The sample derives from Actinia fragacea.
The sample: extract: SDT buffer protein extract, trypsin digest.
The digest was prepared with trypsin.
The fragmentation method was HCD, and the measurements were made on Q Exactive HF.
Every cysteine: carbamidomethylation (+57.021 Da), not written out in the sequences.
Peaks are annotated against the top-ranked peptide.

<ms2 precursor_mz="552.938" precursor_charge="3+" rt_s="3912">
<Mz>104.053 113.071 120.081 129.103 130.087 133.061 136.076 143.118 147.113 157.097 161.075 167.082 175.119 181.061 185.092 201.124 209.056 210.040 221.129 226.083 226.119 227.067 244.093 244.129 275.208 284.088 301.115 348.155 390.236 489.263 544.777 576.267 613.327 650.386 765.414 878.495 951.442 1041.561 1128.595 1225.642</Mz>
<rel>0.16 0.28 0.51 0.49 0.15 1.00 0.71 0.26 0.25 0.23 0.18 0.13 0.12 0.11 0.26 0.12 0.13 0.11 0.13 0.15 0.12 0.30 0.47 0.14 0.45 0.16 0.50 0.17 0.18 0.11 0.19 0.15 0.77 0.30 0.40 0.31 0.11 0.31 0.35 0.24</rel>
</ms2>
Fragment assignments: M immonium = 104.05; F immonium = 120.08; y1-H2O = 129.10; y1-NH3 = 130.09; Y immonium = 136.08; y1 = 147.11; int(PS-CO) = 157.10; int(PS-H2O) = 167.08; int(PS) = 185.09; b2-H2O = 226.08; b2-NH3 = 227.07; b2 = 244.09; int(DK) = 244.13; y2 = 275.21; b3-NH3 = 284.09; b3 = 301.12; int(PSY) = 348.16; y3 = 390.24; int(PSYLD) = 576.27; y10 2+ = 613.33; y5 = 650.39; y6 = 765.41; y7 = 878.50; y8 = 1041.56; y9 = 1128.60; y10 = 1225.64
Best hit: DQGMPSYLDFLDKK 99%
Modifications: none; Elemental formula: C74H113N17O24S; Theoretical neutral mass: 1655.7865 Da; Cleavages seen: 11 of 13; Stretches of unproven order: D1-Q2, F10-L11